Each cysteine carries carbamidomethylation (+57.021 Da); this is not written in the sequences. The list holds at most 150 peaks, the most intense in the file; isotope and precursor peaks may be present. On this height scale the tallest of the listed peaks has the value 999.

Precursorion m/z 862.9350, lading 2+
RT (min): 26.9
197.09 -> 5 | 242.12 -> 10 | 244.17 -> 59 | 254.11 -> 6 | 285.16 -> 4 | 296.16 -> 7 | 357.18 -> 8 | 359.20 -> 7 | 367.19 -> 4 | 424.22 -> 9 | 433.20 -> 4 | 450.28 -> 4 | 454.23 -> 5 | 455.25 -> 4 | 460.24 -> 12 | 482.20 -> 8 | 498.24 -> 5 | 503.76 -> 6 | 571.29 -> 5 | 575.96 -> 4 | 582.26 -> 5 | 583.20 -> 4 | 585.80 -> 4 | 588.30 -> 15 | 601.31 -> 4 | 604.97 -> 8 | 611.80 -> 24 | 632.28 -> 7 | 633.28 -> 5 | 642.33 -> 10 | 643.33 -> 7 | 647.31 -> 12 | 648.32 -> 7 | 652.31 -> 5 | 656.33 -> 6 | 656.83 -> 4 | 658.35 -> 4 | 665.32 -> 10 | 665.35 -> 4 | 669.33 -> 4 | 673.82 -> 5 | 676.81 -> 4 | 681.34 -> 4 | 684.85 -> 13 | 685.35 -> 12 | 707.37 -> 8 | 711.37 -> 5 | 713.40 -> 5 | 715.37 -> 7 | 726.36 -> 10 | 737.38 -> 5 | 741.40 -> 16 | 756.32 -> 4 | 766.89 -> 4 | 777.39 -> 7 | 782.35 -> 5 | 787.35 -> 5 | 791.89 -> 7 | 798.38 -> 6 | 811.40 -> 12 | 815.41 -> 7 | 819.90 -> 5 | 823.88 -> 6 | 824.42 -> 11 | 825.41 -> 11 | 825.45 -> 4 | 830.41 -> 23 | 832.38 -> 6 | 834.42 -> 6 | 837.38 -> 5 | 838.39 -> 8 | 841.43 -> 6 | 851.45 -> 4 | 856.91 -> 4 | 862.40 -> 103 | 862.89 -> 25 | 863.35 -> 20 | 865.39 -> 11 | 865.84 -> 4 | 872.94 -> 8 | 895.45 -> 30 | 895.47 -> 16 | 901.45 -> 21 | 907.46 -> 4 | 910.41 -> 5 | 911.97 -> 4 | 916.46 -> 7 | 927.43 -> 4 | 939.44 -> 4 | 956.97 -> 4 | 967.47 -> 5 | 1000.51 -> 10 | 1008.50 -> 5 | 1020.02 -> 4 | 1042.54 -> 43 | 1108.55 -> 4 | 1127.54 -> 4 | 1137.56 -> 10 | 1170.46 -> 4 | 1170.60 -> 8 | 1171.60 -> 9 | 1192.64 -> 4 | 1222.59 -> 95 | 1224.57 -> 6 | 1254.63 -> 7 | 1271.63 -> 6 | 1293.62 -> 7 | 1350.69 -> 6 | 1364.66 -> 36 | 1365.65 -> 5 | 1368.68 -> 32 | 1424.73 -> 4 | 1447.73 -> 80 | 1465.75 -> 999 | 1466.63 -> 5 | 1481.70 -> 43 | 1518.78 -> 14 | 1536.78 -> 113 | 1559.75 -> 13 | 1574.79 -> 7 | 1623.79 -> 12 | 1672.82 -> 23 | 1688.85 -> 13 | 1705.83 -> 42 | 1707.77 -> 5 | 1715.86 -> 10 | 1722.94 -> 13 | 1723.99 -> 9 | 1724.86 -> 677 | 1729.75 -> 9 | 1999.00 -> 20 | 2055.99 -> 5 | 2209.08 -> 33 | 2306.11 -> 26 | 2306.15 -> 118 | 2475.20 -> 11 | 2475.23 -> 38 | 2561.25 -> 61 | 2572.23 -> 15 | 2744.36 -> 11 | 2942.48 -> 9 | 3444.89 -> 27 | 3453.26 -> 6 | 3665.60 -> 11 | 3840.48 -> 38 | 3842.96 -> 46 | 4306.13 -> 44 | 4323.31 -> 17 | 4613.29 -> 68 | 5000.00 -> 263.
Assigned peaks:
m/z 244.17: y2 +PK
m/z 359.20: y3 +D
m/z 460.24: y4 +T
m/z 588.30: y5 +Q
m/z 824.42: y7 +VH
m/z 895.47: y8 +A
m/z 1042.54: y9 +F
m/z 1170.60: y10 +Q
m/z 585.80: y10^2
m/z 726.36: y13^2 +PPS
m/z 1623.79: y15 +TA
m/z 830.41: b8
m/z 901.45: b9 +A
m/z 1000.51: b10 +V
m/z 1137.56: b11 +H
m/z 1481.70: b14 +QTD
m/z 669.33: y12-NH3^2
m/z 665.32: b7-H2O
m/z 1724.86: prec
m/z 1171.60: y10 iso1
Peptide call: TTAPPSQFAVHQTDPK (prob. 0.90)
Chemical formula: C76H117N21O25 | Mass error: +1.4 ppm | Explained intensity: 24% | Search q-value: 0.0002 | Measured neutral mass: 1723.855 Da | Order taken from the database: T2-A3, P4-S6, P15-K16

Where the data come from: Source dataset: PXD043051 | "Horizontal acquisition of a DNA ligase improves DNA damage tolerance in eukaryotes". The sample derives from Adineta vaga. Soluble protein extraction by Dounce lysis, dialysis, FASP tryptic digestion, nanoUHPLC (C18 25 cm) on timsTOF Pro (Bruker) nanoLC-MS/MS. Peptides were produced with trypsin as the protease. Acquisition was done on timsTOF Pro.